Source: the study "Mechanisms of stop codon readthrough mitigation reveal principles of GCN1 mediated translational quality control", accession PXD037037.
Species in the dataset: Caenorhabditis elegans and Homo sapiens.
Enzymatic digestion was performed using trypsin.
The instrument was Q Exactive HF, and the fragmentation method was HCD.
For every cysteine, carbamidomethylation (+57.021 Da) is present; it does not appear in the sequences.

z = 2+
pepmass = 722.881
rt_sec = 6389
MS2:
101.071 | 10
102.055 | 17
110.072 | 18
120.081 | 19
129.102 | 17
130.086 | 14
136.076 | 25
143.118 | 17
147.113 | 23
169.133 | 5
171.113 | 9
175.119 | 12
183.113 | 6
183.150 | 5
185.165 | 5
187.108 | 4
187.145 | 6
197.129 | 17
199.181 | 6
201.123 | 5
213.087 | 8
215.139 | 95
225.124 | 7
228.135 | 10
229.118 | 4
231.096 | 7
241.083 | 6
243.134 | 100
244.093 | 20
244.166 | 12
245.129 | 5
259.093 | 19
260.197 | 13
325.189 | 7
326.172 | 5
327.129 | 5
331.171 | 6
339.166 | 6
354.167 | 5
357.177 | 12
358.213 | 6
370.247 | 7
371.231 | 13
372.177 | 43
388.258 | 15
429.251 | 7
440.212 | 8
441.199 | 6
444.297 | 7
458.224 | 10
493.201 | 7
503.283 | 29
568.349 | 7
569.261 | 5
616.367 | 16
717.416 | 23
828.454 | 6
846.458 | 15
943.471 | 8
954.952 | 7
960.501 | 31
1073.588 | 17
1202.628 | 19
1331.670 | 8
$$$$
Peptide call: IEELNETIDQLK
Posterior probability: 99%
PTMs: none
Formula: C62H105N15O24
Matched intensity: 72%
Backbone bonds with an ion: 11 of 11
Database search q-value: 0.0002
Protein match: Non-muscle myosin heavy chain II (nmy-2, Q22869)
Location: 1215-1226
Protein's organism: Caenorhabditis elegans
Measured neutral mass: 1443.747 Da
Labelled peaks:
101.07 → Imm-Q
102.06 → Imm-E
129.10 → y1-H2O
130.09 → y1-NH3
147.11 → y1
201.12 → internal-ID-CO
213.09 → internal-ET-H2O
215.14 → a2
225.12 → b2-H2O
228.14 → internal-LN
229.12 → internal-ID
231.10 → internal-ET
241.08 → internal-EE-H2O
243.13 → b2
244.09 → internal-NE
259.09 → internal-EE
260.20 → y2
339.17 → internal-ELN-H2O
354.17 → b3-H2O
357.18 → internal-ELN
370.25 → y3-H2O
371.23 → y3-NH3
372.18 → b3
388.26 → y3
458.22 → internal-LNET
503.28 → y4
616.37 → y5
717.42 → y6
828.45 → y7-H2O
846.46 → y7
943.47 → y8-NH3
960.50 → y8
1073.59 → y9
1202.63 → y10
1331.67 → y11